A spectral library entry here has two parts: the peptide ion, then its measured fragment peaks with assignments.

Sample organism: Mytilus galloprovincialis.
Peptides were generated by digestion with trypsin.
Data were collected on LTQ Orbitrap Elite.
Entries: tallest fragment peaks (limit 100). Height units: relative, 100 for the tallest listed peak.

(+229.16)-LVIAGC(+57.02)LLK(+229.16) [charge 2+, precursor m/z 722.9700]
110.071 4
120.081 3
132.141 1
133.043 2 imm C(cam)
136.076 2
156.123 1
173.150 5
175.119 2
175.157 2
185.128 2
185.165 2
186.153 5
188.160 8
213.160 3
218.059 2
218.149 1
229.167 4
229.187 1
230.170 100 intact tag
240.134 2
242.150 1 int. IAG
248.181 11
253.241 59
253.254 33
255.249 56
255.261 59
259.262 57
259.274 55
261.102 1
261.268 58
274.122 1
284.197 2 int. VIA
287.207 1
289.096 7 int. AGC(+57.02)
311.172 2
313.243 3
315.259 34 a1+
317.176 1
329.239 2
330.270 1
331.143 3 int. GC(+57.02)L
342.251 2
342.270 3
343.254 61 b1+
351.311 5
374.186 2
375.272 3
376.276 25 y1+
402.180 5 int. IAGC(+57.02)
414.328 14 a2+
441.312 1
441.338 2
442.323 51 b2+
489.359 14 y2+
511.416 1
515.263 1
527.411 4 a3+
554.421 1
555.406 25 b3+
598.447 2 a4+
600.354 2
602.444 8 y3+
626.443 12 b4+
661.366 2
683.465 9 b5+
717.488 1
752.485 3
762.474 6 y4+
815.501 11 a6+
819.497 15 y5+
827.505 1
843.496 13 b6+
865.571 1
890.533 18 y6+
896.422 1
928.584 3 a7+
956.577 6 b7+
1003.617 12 y7+
1069.657 3 b8+
1102.684 10 y8+
1216.765 1
1286.800 4
1287.798 10
1289.816 5
1400.212 1
1444.930 9 p+
P(correct): 99%

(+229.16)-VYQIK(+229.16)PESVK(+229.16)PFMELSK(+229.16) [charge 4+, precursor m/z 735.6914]
110.071 4
120.080 3 imm F
136.076 6 imm Y
159.092 2
159.133 3
160.977 1
173.150 2
175.118 1
175.157 1
181.097 1
217.133 2
219.148 2
229.166 2
230.170 79 intact tag
245.128 3
247.144 2
248.180 8
253.241 31
253.254 47
257.255 47
257.267 66
259.262 82
259.274 100
292.129 4
301.243 8 a1+
312.500 1
313.243 4
314.134 1
315.264 3
329.238 10 b1+
330.269 3
351.311 6
371.297 2
375.310 6
376.275 22 y1+
386.259 3
433.296 1
463.307 10 y2+
489.359 9
492.301 6 b2+
505.209 2
531.855 3
560.360 1
561.157 1
576.391 6 y3+
588.309 1
592.365 2 a3+
615.414 1
620.359 17 b3+
636.426 3
659.401 1
664.706 1
693.403 1
702.409 1
702.915 3
705.436 7 y4+
721.990 1
733.446 5 b4+
737.950 2
742.462 1
750.463 4
753.302 1
770.455 5
773.924 1
833.249 1
836.475 5 y5+
838.018 1
863.144 1
904.188 1
922.467 1
923.469 3
928.534 4
932.567 3
933.576 10
935.573 3
949.529 1
952.491 1
983.532 3
1024.616 1
1035.997 2
1040.085 1
1077.805 1
1080.596 24 y7+
1082.587 2
1090.702 12 b5+
1175.539 1
1312.233 4
1313.729 2
1317.761 1
1319.771 1
1519.878 2
1575.433 2
1623.932 4
1691.894 2
1692.896 8
1703.010 9
1765.617 3
1850.018 7
2624.462 5
2784.602 4
P(correct): 99%

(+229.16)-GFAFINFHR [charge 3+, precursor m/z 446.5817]
110.071 29 imm H
112.087 2 imm R-NH3
116.070 2
120.081 100 imm F
138.066 1
155.093 3
156.077 2
157.108 1 y1-H2O+
158.092 6 y1-NH3+
166.061 2
175.119 31 y1+
180.088 2
217.097 1
228.134 2 int. IN
230.170 8 intact tag
233.164 2
234.124 3
234.135 1
251.247 5
252.145 6
253.254 13
257.140 3 int. FH-CO
257.255 4
257.268 4
259.196 4 a1+
259.261 5
259.274 5
261.268 5
262.130 1
267.124 2
268.108 3
277.141 4
278.125 3
285.134 8 int. FH
287.192 21 b1+
294.168 1 y2-H2O+
295.151 16 y2-NH3+
312.146 1
312.178 13 y2+
313.130 1
337.129 1
354.156 4
364.140 1
381.166 3
382.151 2
399.178 4 int. NFH
406.265 34 a2+
417.188 1
433.251 2
433.281 2
434.260 73 b2+
442.219 5 y3-NH3+
452.203 2
459.246 13 y3+
461.307 2
467.240 1
469.231 4
476.299 1
477.302 42 a3+
504.293 1
505.297 92 b3+
539.235 4
556.262 13 y4-NH3+
573.289 41 y4+
584.257 8
608.374 1
624.370 29 a4+
652.365 27 b4+
669.345 3 y5-NH3+
686.374 11 y5+
737.452 1 a5+
765.450 1 b5+
P(correct): 99%